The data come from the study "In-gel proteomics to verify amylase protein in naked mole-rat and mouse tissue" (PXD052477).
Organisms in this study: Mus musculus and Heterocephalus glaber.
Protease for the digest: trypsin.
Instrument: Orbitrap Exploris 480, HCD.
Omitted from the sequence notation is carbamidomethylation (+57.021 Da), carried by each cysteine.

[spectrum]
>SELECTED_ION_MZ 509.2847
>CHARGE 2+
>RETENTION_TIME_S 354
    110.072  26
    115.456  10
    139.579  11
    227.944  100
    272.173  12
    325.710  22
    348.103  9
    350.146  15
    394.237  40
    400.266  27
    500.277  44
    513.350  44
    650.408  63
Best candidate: ETHHIKPR
Reliability: 0.99
Elemental formula: C44H72N16O12 | Mass error: +3.2 ppm | Matched intensity: 69% | Cleavages seen: 5 of 7
Annotation: y5 650.408, y4 513.350, precursor-H2O^2 500.277, y6^2 394.237, y3 400.266, imm H 110.072, y5^2 325.710, b3-H2O 350.146, y2 272.173